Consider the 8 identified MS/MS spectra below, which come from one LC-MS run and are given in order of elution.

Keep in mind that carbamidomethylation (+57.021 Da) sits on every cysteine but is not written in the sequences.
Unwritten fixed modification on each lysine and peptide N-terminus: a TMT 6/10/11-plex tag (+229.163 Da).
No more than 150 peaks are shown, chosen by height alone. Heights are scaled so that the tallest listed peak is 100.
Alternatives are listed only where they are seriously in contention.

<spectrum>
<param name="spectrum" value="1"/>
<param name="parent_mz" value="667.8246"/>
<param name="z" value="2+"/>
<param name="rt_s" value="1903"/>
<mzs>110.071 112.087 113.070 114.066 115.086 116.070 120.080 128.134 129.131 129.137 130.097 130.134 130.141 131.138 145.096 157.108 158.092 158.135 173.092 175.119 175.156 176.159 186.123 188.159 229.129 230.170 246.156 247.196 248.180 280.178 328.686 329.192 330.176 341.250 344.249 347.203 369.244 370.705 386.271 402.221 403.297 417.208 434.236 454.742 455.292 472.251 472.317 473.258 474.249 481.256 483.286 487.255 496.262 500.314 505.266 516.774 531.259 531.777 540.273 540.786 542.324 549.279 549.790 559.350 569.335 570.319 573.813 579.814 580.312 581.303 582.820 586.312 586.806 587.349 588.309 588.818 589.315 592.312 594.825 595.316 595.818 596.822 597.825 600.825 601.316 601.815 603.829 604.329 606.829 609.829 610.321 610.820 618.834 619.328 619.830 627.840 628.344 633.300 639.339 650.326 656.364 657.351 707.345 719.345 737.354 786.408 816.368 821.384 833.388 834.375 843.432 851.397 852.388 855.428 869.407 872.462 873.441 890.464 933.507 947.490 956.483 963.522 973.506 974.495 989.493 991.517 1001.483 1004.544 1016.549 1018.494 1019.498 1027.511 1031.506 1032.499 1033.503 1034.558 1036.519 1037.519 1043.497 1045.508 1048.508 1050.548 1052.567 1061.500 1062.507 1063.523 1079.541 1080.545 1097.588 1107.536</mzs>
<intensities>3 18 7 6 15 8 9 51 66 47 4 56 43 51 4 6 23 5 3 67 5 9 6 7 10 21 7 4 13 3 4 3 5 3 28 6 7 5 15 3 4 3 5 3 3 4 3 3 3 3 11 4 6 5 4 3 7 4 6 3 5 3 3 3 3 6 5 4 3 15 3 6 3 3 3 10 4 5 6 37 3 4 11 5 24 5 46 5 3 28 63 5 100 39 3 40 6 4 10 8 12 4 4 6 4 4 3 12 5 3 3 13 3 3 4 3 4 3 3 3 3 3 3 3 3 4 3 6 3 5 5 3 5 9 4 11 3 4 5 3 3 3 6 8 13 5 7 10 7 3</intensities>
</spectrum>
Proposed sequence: RNSS[Phospho]FSTAR [0.99]
Precursor mass error: +0.3 ppm | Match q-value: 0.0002
Peak identities:
- Imm-R-NH3, 112.087
- Imm-F, 120.080
- reporter, 128.134
- reporter, 129.131
- reporter, 129.137
- reporter, 130.134
- reporter, 130.141
- reporter, 131.138
- y1-H2O, 157.108
- y1-NH3, 158.092
- y1, 175.119
- y2-NH3, 229.129
- tag ion, 230.170
- y2, 246.156
- b4-H3PO4++, 328.686
- y3-H2O, 329.192
- y3-NH3, 330.176
- y3, 347.203
- b1, 386.271
- b5-H3PO4++, 402.221
- y4-NH3, 417.208
- y4, 434.236
- a2, 472.317
- b2-NH3, 483.286
- b7-H3PO4++, 496.262
- b2, 500.314
- b8-H3PO4++, 531.777
- a3, 559.350
- b3-H2O, 569.335
- b3-NH3, 570.319
- y5, 581.303
- b3, 587.349
- precursor-H3PO4++, 618.834
- y6-H3PO4, 650.326
- b4-H3PO4, 656.364
- y7-H3PO4, 737.354
- y8-H3PO4, 851.397
- b6-H3PO4, 890.464
- b7-H3PO4, 991.517

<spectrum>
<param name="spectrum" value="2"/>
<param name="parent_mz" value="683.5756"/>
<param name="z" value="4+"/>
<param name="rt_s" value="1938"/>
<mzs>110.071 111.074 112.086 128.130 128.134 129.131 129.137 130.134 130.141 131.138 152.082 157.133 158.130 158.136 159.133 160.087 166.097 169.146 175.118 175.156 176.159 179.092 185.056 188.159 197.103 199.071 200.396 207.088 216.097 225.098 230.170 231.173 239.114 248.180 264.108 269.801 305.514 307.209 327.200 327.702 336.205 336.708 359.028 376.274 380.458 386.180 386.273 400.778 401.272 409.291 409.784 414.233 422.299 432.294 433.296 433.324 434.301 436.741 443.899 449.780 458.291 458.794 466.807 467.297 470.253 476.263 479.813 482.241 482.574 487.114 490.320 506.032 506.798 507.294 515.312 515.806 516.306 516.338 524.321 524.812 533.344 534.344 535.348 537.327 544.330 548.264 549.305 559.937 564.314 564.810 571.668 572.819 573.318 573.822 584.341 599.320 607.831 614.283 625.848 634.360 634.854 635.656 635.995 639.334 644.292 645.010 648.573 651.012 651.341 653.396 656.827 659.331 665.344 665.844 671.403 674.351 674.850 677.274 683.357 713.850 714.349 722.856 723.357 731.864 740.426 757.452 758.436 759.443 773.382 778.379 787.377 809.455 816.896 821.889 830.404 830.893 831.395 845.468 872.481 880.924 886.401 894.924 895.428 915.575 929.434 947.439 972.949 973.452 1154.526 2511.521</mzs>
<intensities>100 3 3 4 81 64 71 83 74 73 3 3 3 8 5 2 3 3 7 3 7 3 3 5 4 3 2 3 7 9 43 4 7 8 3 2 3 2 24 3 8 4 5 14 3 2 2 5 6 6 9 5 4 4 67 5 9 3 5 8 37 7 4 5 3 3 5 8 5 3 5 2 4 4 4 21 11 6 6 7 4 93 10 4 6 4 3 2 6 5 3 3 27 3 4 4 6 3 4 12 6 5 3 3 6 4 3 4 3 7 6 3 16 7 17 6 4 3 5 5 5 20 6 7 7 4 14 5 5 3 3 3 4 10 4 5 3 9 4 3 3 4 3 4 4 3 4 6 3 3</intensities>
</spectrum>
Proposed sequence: GRKDDDS[Phospho]DDESQSSHTGK [0.99]
Precursor mass error: +1.1 ppm
Peak identities:
- Imm-H, 110.071
- Imm-H iso1, 111.074
- Imm-R-NH3, 112.086
- reporter, 128.130
- reporter, 128.134
- reporter, 129.131
- reporter, 129.137
- reporter, 130.134
- reporter, 130.141
- reporter, 131.138
- SH-CO internal, 197.103
- SH-H2O internal, 207.088
- SQ internal, 216.097
- SH internal, 225.098
- tag ion, 230.170
- tag ion iso1, 231.173
- HT internal, 239.114
- y4-H2O++, 327.200
- y4-H2O++ iso1, 327.702
- y4++, 336.205
- y4++ iso1, 336.708
- y1, 376.274
- b3++, 400.778
- y6-H2O++, 414.233
- y2, 433.296
- y2 iso1, 434.301
- b4-NH3++, 449.780
- b4++, 458.291
- b4++ iso1, 458.794
- b5-H2O++, 506.798
- b5++, 515.806
- b5++ iso1, 516.306
- y3-H2O, 516.338
- y3, 534.344
- y3 iso1, 535.348
- b6-H2O++, 564.314
- b6++, 573.318
- b6++ iso1, 573.822
- b7-H3PO4++, 607.831
- y4-H2O, 653.396
- b8-H3PO4++, 665.344
- b8-H3PO4++ iso1, 665.844
- y4, 671.403
- b9-H3PO4++, 722.856
- b9-H3PO4++ iso1, 723.357
- y5-H2O, 740.426
- y5, 758.436
- y5 iso1, 759.443
- b10-H3PO4++, 787.377
- b11-H3PO4++, 830.893
- b11-H3PO4++ iso1, 831.395
- y6, 845.468
- b12-H3PO4++, 894.924
- b12-H3PO4++ iso1, 895.428
- b4, 915.575

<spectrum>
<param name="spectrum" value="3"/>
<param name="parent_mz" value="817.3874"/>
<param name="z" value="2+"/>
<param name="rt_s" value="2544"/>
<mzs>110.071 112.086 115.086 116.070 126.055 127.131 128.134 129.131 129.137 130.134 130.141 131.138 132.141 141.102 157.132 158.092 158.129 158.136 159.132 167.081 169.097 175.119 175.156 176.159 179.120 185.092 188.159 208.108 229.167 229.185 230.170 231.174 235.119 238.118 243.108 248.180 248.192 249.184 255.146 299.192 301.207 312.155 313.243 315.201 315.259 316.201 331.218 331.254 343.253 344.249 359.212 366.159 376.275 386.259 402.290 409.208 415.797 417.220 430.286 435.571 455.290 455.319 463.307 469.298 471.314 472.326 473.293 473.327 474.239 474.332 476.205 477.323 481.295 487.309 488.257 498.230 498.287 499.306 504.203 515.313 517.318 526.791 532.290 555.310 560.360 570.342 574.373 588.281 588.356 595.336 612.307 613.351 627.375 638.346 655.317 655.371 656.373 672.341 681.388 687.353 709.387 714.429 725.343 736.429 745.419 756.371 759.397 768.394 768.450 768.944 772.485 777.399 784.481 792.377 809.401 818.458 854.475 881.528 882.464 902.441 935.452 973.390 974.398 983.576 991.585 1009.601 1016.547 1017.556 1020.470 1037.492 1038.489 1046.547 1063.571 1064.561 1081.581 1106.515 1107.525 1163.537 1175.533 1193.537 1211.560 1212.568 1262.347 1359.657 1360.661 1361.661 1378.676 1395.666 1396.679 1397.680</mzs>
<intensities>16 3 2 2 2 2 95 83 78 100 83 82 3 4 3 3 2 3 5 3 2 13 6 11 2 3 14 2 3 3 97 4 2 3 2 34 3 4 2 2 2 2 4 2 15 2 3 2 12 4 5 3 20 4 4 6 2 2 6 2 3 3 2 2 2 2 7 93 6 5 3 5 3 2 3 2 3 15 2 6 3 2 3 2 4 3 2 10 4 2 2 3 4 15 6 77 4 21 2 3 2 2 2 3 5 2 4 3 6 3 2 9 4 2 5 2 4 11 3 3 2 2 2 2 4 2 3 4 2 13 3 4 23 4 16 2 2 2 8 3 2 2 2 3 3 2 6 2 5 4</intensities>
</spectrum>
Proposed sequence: ISS[Phospho]PMHPSAGGQR [0.99]
Precursor mass error: -2.7 ppm | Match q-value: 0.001
Peak identities:
- Imm-H, 110.071
- Imm-R-NH3, 112.086
- reporter, 127.131
- reporter, 128.134
- reporter, 129.131
- reporter, 129.137
- reporter, 130.134
- reporter, 130.141
- reporter, 131.138
- reporter iso1, 132.141
- y1-NH3, 158.092
- y1, 175.119
- tag ion, 230.170
- tag ion iso1, 231.174
- a1, 315.259
- b1, 343.253
- a2, 402.290
- y4, 417.220
- b2, 430.286
- y5, 488.257
- b3-H3PO4, 499.306
- y7-NH3, 655.317
- y7, 672.341
- precursor-H3PO4++, 768.394
- y8-NH3, 792.377
- y8, 809.401
- y10-NH3, 1020.470
- y10, 1037.492
- y10 iso1, 1038.489
- y11-H3PO4, 1106.515
- y11-H3PO4 iso1, 1107.525
- y12-H3PO4, 1193.537

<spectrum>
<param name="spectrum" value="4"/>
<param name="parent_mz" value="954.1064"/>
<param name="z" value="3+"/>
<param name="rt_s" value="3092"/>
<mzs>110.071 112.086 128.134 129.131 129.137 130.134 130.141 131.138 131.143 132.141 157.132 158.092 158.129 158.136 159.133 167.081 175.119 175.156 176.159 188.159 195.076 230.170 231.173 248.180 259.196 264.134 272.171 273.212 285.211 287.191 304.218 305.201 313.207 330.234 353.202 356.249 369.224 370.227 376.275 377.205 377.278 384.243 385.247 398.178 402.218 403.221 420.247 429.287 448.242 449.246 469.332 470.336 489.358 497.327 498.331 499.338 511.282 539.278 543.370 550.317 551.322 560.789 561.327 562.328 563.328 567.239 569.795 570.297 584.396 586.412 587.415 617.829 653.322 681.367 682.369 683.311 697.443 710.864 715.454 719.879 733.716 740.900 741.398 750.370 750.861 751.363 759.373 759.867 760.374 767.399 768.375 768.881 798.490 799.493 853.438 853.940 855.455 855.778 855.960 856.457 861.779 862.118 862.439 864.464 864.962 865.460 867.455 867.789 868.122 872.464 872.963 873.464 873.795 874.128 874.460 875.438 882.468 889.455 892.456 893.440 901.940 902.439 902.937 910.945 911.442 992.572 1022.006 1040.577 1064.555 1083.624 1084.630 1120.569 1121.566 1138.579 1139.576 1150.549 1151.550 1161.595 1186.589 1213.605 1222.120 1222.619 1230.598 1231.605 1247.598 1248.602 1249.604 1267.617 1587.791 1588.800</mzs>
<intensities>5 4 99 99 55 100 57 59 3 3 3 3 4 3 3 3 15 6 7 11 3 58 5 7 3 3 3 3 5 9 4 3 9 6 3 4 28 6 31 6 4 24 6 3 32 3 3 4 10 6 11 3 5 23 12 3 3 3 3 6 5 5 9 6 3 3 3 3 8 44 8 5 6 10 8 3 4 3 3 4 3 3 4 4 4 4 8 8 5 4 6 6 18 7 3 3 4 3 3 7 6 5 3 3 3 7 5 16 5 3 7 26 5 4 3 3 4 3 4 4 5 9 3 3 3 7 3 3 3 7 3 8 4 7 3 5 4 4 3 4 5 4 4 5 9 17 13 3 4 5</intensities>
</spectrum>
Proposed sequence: GDHNRT[Phospho]LDRS[Phospho]GDLGDM[Oxidation]EPLK [0.99]
Precursor mass error: -1.9 ppm | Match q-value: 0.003
Peak identities:
- Imm-H, 110.071
- Imm-R-NH3, 112.086
- reporter, 128.134
- reporter, 129.131
- reporter, 129.137
- reporter, 130.134
- reporter, 130.141
- reporter, 131.138
- reporter, 131.143
- reporter iso1, 132.141
- tag ion, 230.170
- tag ion iso1, 231.173
- a1, 259.196
- b1, 287.191
- y1, 376.275
- y1 iso1, 377.278
- b2, 402.218
- b2 iso1, 403.221
- y2, 489.358
- a3, 511.282
- b3, 539.278
- b8-H3PO4++, 560.789
- y3, 586.412
- y3 iso1, 587.415
- b4, 653.322
- y4-H2O, 697.443
- y4, 715.454
- y5-CH4SO, 798.490
- y5-CH4SO iso1, 799.493
- b6-H3PO4, 892.456
- y8-CH4SO, 1083.624
- y8-CH4SO iso1, 1084.630
- b8-H3PO4, 1120.569
- b8-H3PO4 iso1, 1121.566

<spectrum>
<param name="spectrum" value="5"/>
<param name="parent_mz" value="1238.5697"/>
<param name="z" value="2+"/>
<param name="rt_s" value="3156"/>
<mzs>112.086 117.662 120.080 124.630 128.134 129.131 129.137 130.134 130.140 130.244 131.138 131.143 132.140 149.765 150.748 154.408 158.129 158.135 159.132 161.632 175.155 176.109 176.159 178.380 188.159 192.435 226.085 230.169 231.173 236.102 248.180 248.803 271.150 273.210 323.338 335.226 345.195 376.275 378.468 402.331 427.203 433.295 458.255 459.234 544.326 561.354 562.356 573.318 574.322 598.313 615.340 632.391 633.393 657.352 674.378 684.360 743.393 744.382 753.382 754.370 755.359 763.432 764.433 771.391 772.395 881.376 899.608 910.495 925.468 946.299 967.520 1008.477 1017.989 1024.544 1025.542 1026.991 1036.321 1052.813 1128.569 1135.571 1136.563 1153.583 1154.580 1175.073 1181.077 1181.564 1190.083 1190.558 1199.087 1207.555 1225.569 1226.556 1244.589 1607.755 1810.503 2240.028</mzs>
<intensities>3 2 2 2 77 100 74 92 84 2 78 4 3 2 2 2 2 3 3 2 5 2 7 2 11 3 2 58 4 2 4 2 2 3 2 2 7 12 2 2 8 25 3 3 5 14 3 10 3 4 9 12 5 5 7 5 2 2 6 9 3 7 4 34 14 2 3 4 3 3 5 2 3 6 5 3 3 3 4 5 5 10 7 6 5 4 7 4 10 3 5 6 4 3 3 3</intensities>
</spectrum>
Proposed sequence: DGGRSS[Phospho]PGGQDEGGFMAQGK [0.90] or DGGRS[Phospho]SPGGQDEGGFMAQGK [0.10]
Precursor mass error: -0.3 ppm
Peak identities (best match):
- Imm-R-NH3, 112.086
- Imm-F, 120.080
- reporter, 128.134
- reporter, 129.131
- reporter, 129.137
- reporter, 130.134
- reporter, 130.140
- reporter, 131.138
- reporter, 131.143
- reporter iso1, 132.140
- tag ion, 230.169
- tag ion iso1, 231.173
- GGR internal, 271.150
- b1, 345.195
- y1, 376.275
- y2, 433.295
- b3, 459.234
- y3-NH3, 544.326
- y3, 561.354
- y3 iso1, 562.356
- b4-NH3, 598.313
- b4, 615.340
- y4, 632.391
- y4 iso1, 633.393
- b5-H2O, 684.360
- y5, 763.432
- y5 iso1, 764.433
- b6-H3PO4, 771.391
- b6-H3PO4 iso1, 772.395
- y6, 910.495
- b8-H3PO4, 925.468
- y7, 967.520
- y8, 1024.544
- y8 iso1, 1025.542
- y9-H2O, 1135.571
- y9-NH3, 1136.563
- y9, 1153.583
- y9 iso1, 1154.580
- b11-H3PO4, 1225.569
- y14, 1607.755

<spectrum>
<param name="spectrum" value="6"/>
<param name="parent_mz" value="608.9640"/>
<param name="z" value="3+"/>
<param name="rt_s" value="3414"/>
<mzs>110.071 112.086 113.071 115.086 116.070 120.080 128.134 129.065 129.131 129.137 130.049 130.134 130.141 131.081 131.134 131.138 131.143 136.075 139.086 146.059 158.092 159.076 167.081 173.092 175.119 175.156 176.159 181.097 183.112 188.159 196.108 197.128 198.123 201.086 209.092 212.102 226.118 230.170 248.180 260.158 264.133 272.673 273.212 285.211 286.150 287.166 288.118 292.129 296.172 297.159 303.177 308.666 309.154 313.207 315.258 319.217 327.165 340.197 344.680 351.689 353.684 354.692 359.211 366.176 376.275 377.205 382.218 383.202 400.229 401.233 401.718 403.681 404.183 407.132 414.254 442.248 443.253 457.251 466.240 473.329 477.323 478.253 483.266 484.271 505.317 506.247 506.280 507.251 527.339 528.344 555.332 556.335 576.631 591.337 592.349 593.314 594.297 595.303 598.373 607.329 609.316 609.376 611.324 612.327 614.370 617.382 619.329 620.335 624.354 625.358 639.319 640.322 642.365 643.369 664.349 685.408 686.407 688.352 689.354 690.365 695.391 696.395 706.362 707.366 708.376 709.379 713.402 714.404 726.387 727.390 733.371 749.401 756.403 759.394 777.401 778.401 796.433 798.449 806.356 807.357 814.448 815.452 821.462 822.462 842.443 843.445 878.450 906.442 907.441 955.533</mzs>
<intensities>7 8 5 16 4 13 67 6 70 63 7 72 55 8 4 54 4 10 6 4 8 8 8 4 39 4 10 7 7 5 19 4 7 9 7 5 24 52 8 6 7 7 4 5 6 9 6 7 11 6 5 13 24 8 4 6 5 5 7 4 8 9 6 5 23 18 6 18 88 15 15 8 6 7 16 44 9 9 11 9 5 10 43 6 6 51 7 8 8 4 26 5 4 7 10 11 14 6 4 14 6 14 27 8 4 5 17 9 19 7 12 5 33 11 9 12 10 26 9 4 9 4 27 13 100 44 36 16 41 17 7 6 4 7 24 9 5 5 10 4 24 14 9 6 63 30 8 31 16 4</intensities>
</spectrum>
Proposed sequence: M[Oxidation]EISAELPQT[Phospho]PQR [0.99]
Precursor mass error: +0.6 ppm | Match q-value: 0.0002
Peak identities:
- Imm-R-NH3, 112.086
- reporter, 128.134
- reporter, 129.131
- reporter, 129.137
- reporter, 130.134
- reporter, 130.141
- reporter, 131.134
- reporter, 131.138
- reporter, 131.143
- y1-NH3, 158.092
- y1, 175.119
- tag ion, 230.170
- y2-NH3, 286.150
- SAE internal, 288.118
- y2, 303.177
- y6-H3PO4++, 354.692
- b1, 377.205
- y3-H2O, 382.218
- y3-NH3, 383.202
- y3, 400.229
- y3 iso1, 401.233
- y6++, 403.681
- y6++ iso1, 404.183
- PQT[Phospho] internal, 407.132
- b2-CH4SO, 442.248
- b2-CH4SO iso1, 443.253
- a2, 478.253
- y4-H3PO4, 483.266
- y4-H3PO4 iso1, 484.271
- b2, 506.247
- b2 iso1, 507.251
- b3-CH4SO, 555.332
- b3-CH4SO iso1, 556.335
- a3, 591.337
- y5-H3PO4, 611.324
- y5-H3PO4 iso1, 612.327
- b3, 619.329
- b3 iso1, 620.335
- b4-CH4SO, 642.365
- b4-CH4SO iso1, 643.369
- b4-H2O, 688.352
- b4-H2O iso1, 689.354
- b4, 706.362
- b4 iso1, 707.366
- y6-H3PO4, 708.376
- y6-H3PO4 iso1, 709.379
- b5-CH4SO, 713.402
- b5-CH4SO iso1, 714.404
- a5, 749.401
- b5-H2O, 759.394
- b5, 777.401
- b5 iso1, 778.401
- y6, 806.356
- y6 iso1, 807.357
- y7-H3PO4, 821.462
- y7-H3PO4 iso1, 822.462
- b6-CH4SO, 842.443
- b6-CH4SO iso1, 843.445
- a6, 878.450
- b6, 906.442
- b6 iso1, 907.441
- b7-CH4SO, 955.533

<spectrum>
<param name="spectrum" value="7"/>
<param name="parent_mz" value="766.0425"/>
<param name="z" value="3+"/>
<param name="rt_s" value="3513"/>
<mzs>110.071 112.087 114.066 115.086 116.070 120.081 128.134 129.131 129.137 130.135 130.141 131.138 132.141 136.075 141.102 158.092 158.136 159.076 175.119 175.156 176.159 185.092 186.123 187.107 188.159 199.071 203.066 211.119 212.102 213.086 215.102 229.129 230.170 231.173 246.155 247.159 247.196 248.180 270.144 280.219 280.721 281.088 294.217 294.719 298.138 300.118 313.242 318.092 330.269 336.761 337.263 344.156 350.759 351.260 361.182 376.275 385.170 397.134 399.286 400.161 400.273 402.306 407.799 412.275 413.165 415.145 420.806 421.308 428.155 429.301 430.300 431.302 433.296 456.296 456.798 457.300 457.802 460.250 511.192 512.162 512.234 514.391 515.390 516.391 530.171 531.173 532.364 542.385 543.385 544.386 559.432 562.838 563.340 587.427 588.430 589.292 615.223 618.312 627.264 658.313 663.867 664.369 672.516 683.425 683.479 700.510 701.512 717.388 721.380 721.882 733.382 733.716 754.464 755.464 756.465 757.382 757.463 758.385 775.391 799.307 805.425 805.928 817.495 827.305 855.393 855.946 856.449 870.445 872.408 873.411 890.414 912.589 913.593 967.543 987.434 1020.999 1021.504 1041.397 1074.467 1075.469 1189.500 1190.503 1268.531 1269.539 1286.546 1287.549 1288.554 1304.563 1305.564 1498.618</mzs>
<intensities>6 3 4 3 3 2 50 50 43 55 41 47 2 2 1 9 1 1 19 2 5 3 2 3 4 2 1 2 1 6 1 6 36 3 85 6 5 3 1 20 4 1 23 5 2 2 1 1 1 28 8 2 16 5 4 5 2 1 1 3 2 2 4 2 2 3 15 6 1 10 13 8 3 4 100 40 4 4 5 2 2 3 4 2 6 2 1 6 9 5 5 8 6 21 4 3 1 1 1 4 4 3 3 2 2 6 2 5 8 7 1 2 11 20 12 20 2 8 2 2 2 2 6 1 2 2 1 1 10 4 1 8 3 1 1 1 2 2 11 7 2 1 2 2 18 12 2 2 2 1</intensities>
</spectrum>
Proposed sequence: KIPDPDSDDVS[Phospho]EVDAR [0.99]
Precursor mass error: +0.8 ppm | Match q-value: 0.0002
Peak identities:
- Imm-R-NH3, 112.087
- reporter, 128.134
- reporter, 129.131
- reporter, 129.137
- reporter, 130.135
- reporter, 130.141
- reporter, 131.138
- reporter iso1, 132.141
- y1-NH3, 158.092
- y1, 175.119
- PD-CO internal, 185.092
- DV-CO internal, 187.107
- DS internal, 203.066
- PD internal, 213.086
- DV internal, 215.102
- y2-NH3, 229.129
- tag ion, 230.170
- tag ion iso1, 231.173
- y2, 246.155
- y2 iso1, 247.159
- b1++, 294.217
- b1++ iso1, 294.719
- PDS internal, 300.118
- DSD internal, 318.092
- y3-NH3, 344.156
- b2++, 350.759
- b2++ iso1, 351.260
- y3, 361.182
- b3++, 399.286
- DPDS internal, 415.145
- b4++, 456.798
- b4++ iso1, 457.300
- b4++ iso2, 457.802
- y4, 460.250
- PDSDD internal, 530.171
- PDSDD internal iso1, 531.173
- a1, 559.432
- b6++, 562.838
- b6++ iso1, 563.340
- b1, 587.427
- b1 iso1, 588.430
- y5, 589.292
- y6-H3PO4, 658.313
- b8++, 663.867
- b8++ iso1, 664.369
- a2, 672.516
- b2-NH3, 683.479
- b2, 700.510
- b2 iso1, 701.512
- b9++, 721.380
- b9++ iso1, 721.882
- precursor-H3PO4+++, 733.382
- precursor-H3PO4+++ iso1, 733.716
- y7-H3PO4, 757.382
- y7-H3PO4 iso1, 758.385
- b11-H3PO4++, 805.425
- b11-H3PO4++ iso1, 805.928
- y8-H3PO4, 872.408
- y8-H3PO4 iso1, 873.411
- b4, 912.589
- b4 iso1, 913.593
- y9-H3PO4, 987.434
- y10-H3PO4, 1074.467
- y10-H3PO4 iso1, 1075.469
- y11-H3PO4, 1189.500
- y11-H3PO4 iso1, 1190.503
- y12-H3PO4, 1286.546
- y12-H3PO4 iso1, 1287.549
- y12-H3PO4 iso2, 1288.554
- y14-H3PO4, 1498.618

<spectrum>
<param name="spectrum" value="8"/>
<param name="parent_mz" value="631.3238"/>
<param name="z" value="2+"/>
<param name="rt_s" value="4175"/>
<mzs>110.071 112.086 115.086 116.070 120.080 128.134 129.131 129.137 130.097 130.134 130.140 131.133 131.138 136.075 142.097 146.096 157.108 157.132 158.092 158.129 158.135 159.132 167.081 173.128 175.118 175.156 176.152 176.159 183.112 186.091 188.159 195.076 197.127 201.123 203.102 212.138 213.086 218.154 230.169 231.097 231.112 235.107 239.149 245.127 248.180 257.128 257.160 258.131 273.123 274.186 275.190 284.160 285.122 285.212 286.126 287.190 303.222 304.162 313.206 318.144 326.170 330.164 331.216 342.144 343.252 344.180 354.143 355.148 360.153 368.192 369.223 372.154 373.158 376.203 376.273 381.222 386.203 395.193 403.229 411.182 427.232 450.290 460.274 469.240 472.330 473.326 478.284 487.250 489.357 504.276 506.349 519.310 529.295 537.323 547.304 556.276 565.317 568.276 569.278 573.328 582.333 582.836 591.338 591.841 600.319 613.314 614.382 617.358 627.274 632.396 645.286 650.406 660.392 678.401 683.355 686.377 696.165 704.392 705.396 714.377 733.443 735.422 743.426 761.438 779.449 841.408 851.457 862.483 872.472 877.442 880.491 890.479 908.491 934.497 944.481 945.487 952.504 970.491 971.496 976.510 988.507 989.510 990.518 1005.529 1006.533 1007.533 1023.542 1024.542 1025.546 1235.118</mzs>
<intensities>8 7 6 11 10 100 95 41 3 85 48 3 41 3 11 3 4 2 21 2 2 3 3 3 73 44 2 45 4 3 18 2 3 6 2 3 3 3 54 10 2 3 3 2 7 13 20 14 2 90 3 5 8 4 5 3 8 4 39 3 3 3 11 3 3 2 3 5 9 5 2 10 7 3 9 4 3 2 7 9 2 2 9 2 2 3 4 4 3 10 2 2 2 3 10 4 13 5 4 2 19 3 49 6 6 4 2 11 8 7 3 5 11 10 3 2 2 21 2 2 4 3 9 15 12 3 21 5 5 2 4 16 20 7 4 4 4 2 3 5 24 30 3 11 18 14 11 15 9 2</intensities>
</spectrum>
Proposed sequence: T[Phospho]FSLTEVR [0.99]
Precursor mass error: +1.0 ppm | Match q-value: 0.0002
Peak identities:
- Imm-R-NH3, 112.086
- Imm-F, 120.080
- reporter, 128.134
- reporter, 129.131
- reporter, 129.137
- reporter, 130.134
- reporter, 130.140
- reporter, 131.133
- reporter, 131.138
- y1-H2O, 157.108
- y1-NH3, 158.092
- y1, 175.118
- tag ion, 230.169
- y2-NH3, 257.160
- y2, 274.186
- y2 iso1, 275.190
- LTE-H2O internal, 326.170
- TEV internal, 330.164
- LTE internal, 344.180
- y3-NH3, 386.203
- y3, 403.229
- b1, 411.182
- b2-H3PO4, 460.274
- y4-NH3, 487.250
- y4, 504.276
- b3-H3PO4, 547.304
- precursor-H3PO4++, 582.333
- precursor-H3PO4++ iso1, 582.836
- y5, 617.358
- b3-H2O, 627.274
- b3, 645.286
- b4-H3PO4, 660.392
- y6-H2O, 686.377
- y6, 704.392
- y6 iso1, 705.396
- b5-H3PO4, 761.438
- b5-H2O, 841.408
- y7, 851.457
- b6-H3PO4, 890.479

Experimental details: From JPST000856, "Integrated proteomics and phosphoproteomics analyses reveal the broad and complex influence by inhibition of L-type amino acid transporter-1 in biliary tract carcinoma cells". The sample under study is from Homo sapiens. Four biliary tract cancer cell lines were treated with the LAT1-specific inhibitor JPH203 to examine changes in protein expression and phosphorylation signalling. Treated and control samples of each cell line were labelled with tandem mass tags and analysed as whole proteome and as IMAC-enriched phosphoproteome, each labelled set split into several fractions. Conditions of this sample: strain: KKU-213; material: biliary tract cancer cells; extract: IMAC phosphopeptide enrichment. Proteins were digested with trypsin. The instrument in this experiment was Q Exactive.